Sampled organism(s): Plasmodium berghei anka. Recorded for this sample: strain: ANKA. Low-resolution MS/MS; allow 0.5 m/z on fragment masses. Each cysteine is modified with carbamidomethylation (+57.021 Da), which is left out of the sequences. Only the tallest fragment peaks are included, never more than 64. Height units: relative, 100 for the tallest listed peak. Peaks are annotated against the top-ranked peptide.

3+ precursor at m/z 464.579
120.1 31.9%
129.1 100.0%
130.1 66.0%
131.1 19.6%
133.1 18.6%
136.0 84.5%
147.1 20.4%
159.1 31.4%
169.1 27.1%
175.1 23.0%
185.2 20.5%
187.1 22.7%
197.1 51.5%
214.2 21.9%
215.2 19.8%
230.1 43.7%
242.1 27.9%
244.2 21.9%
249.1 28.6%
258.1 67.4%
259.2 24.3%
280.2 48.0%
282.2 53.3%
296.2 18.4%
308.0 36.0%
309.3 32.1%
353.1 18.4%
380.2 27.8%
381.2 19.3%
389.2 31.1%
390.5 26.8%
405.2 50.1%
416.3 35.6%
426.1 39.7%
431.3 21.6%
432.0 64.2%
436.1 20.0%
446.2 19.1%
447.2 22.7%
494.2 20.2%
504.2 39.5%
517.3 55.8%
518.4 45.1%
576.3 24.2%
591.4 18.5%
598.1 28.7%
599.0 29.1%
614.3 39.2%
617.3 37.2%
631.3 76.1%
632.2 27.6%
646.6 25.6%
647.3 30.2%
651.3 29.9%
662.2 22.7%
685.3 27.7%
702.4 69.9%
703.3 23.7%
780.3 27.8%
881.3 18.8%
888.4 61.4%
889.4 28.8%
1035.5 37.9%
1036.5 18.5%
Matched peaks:
y1+ +K: 147.1
y3+ +LR: 416.3
y4+ +T: 517.3
y5+ +N: 631.3
y6+ +A: 702.4
y7+ +W: 888.4
y8+ +F: 1035.5
y10++ +PC: 647.3
b2+ +VP: 197.1
b4+ +CF: 504.2
y1-H2O+: 129.1
a2+: 169.1
imm(F): 120.1
imm(W): 159.1
y5+ 13C: 632.2
y6+ 13C: 703.3
y7+ 13C: 889.4
y8+ 13C: 1036.5
Assignment: VPCFWANTLRK [high]
Molecular formula: C64H98N18O15S
Bonds covered: 9 of 10
Neutral mass: 1390.715 Da
Order taken from the database: L9-R10